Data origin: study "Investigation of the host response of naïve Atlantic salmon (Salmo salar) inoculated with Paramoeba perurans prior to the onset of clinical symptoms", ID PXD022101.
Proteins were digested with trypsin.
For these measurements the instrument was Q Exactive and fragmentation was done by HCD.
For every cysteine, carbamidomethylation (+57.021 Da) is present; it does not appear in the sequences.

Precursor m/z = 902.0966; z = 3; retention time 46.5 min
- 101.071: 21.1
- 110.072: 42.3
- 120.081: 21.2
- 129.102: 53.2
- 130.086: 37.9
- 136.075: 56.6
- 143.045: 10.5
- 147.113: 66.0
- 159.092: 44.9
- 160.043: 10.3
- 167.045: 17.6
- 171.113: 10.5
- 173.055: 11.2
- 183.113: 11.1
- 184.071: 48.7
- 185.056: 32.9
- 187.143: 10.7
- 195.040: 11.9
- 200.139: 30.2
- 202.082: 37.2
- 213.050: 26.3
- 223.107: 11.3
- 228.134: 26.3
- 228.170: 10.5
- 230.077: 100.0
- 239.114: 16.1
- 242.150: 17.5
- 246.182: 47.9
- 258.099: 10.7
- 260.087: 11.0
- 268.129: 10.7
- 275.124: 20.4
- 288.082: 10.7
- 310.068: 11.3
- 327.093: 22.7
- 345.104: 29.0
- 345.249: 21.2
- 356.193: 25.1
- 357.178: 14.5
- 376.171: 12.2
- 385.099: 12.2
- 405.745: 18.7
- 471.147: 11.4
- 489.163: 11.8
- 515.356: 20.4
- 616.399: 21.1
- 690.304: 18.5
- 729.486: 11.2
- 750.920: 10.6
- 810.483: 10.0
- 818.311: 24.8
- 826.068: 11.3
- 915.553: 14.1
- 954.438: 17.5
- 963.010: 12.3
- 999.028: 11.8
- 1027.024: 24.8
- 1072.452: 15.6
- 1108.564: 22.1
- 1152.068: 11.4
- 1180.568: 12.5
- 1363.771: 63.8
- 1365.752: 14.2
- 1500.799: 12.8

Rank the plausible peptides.
NDDGSYGAWTHHPTSYWLTGLVVK
Reliability: 0.99

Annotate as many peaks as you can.
110.072 (immonium H), 129.102 (y1-H2O), 130.086 (y1-NH3), 136.075 (immonium Y), 147.113 (y1), 159.092 (immonium W), 171.113 (GL internal), 173.055 (DG internal), 202.082 (a2), 213.050 (b2-NH3), 228.170 (y2-H2O), 230.077 (b2), 239.114 (TH internal), 246.182 (y2), 260.087 (DGS internal), 275.124 (HH internal), 288.082 (DDG internal), 327.093 (b3-H2O), 345.104 (b3), 345.249 (y3), 376.171 (THH internal), 385.099 (b4-NH3), 471.147 (b5-H2O), 489.163 (b5), 515.356 (y5), 616.399 (y6), 729.486 (y7), 750.920 (y13++), 915.553 (y8), 963.010 (y16++), 1027.024 (y18++), 1108.564 (y19++), 1152.068 (y20++), 1363.771 (y12), 1500.799 (y13)

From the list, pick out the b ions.
b2, b3 and b5.